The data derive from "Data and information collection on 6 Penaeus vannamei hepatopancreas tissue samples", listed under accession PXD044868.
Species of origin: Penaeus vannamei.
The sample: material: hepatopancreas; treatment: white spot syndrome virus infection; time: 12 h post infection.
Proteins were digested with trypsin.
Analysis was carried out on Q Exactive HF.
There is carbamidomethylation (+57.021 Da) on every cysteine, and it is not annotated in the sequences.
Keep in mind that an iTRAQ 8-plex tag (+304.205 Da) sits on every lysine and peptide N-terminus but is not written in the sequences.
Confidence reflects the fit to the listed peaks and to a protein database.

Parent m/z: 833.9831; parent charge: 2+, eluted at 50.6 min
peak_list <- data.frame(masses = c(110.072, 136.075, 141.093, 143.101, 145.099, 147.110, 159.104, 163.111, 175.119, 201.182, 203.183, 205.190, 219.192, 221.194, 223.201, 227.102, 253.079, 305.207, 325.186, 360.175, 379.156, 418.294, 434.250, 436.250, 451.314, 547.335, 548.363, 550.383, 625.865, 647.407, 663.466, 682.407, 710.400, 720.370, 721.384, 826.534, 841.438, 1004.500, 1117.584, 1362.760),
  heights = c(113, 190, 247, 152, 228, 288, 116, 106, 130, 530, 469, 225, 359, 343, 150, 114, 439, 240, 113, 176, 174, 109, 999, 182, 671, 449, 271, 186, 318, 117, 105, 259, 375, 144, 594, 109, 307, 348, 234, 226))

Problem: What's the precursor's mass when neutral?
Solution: 1665.952 Da. Working: subtract the proton mass 1.00728 from the m/z, then multiply by 2.

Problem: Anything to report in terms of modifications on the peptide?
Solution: No, none to report.

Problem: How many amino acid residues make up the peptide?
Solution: Its length is 8 residues.

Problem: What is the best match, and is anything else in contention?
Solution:
#1 EIYMYLVK	almost certain

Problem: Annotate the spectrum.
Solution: 451.314 = y1; 550.383 = y2; 663.466 = y3; 826.534 = y4; 434.250 = b1; 547.335 = b2; 710.400 = b3; 841.438 = b4; 1004.500 = b5; 1117.584 = b6; 682.407 = a3; 136.075 = Imm-Y

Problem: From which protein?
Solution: Lectin A isoform 1 (C7M84_010519, A0A3R7M3U8), residues 55 to 62.